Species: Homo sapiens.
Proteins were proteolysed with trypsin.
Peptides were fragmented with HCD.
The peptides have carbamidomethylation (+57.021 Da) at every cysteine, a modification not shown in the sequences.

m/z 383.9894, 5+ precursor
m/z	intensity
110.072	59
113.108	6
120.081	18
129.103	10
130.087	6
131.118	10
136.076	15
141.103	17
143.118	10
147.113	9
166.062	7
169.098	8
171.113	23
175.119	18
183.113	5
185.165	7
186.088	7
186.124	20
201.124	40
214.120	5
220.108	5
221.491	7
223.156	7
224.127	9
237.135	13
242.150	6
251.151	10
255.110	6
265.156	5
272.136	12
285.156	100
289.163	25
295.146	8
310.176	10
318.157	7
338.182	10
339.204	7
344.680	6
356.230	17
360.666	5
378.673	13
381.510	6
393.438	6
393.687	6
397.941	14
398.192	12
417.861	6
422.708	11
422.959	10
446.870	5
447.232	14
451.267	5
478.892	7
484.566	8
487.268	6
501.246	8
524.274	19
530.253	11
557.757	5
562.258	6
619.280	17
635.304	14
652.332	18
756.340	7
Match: DLVHLSHNMLHGDGTNR
Est. probability: 0.99
Lower-ranked matches: -
PTMs: none
Monoisotopic mass: 1914.9119 Da
Mass error: -0.7 ppm
Explained intensity: 33%
Cleavages seen: 11 of 16
Source protein: Carnitine O-palmitoyltransferase 2, mitochondrial (CPT2, P23786)
Protein's organism: Homo sapiens
Assignments: 175.119 is y1, 289.163 is y2, 447.232 is y4, 562.258 is y5, 619.280 is y6, 756.340 is y7, 378.673 is y7^2, 557.757 is y10^2, 417.861 is y11^3, 446.870 is y12^3, 484.566 is y13^3, 530.253 is y14^3, 272.136 is y2-NH3, 310.176 is b3-H2O, 201.124 is a2, 338.182 is internal HLS, 110.072 is immonium H